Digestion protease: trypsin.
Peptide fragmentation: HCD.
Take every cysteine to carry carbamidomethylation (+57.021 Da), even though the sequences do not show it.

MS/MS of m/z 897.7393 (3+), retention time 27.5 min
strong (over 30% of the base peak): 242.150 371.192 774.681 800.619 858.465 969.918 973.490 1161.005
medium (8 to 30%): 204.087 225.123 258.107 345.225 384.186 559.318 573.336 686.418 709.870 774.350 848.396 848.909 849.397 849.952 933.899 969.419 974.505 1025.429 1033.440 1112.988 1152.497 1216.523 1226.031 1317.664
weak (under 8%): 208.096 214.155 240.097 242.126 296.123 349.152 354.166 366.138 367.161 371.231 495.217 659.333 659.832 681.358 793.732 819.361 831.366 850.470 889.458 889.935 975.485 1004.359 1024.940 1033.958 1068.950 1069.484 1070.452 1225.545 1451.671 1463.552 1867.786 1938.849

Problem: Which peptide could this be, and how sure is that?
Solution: {"LQEPSAQANCCDSEKN[+0.9840]GDIGQQIK": "very high"}

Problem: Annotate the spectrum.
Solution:
a2 214.155
b2-17 225.123
int(QE-18) 240.097
b2 242.150
int(QE) 258.107
b3-17 354.166
b3 371.192
y3-17 371.231
int(PSAQ) 384.186
y5 573.336
y12^2 659.333
y12^2 iso1 659.832
y6 686.418
y8 858.465
y16^2 933.899
y17^2 969.419
y17^2 iso1 969.918
y9 973.490
y18-17^2 1024.940
y18^2 1033.440
y19^2 1068.950
y21^2 1161.005
b22^2 1216.523
y22^2 1225.545
y12 1317.664